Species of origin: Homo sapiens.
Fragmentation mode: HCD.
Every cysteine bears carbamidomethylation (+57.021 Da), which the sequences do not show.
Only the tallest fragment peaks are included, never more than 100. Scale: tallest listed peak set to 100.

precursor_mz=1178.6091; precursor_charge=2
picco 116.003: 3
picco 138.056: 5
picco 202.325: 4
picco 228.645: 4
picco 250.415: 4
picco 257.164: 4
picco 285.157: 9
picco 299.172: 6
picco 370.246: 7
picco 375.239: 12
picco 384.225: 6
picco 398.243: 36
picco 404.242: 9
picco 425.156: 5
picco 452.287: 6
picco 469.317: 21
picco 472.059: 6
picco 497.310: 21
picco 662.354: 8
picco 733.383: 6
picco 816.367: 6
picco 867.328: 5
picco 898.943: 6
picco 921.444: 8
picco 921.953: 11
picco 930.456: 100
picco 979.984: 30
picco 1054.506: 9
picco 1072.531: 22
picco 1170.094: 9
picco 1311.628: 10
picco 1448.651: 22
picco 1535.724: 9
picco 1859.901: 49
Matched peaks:
| m/z | ion |
|---|---|
| 375.24 | y3 |
| 662.35 | y6 |
| 733.38 | y7 |
| 1311.63 | y12 |
| 1535.72 | y14 |
| 1859.90 | y17 |
| 930.46 | y17 2+ |
| 979.98 | y18 2+ |
| 1072.53 | y21 2+ |
| 398.24 | b5 |
| 497.31 | b6 |
| 921.44 | y17-H2O 2+ |
| 921.95 | y17-NH3 2+ |
| 370.25 | a5 |
| 469.32 | a6 |
| 1170.09 | p-NH3 2+ |
| 285.16 | internal VGGA |
Candidates, best first:
1. LVGGAVPVQSHSENFTAATDLSR, 90%
Elemental formula: C101H162N30O35; Theoretical neutral mass: 2355.1819 Da; Intensity explained: 77%; Bond coverage: 8 of 22; Protein: Tumor necrosis factor receptor superfamily member 19 (TNFRSF19, Q9NS68); Protein positions: 355-377; Stretches of unproven order: L1-V2, G3-A5, P7-Q9, S10-H11, S12-T16, A18-D20, L21-R23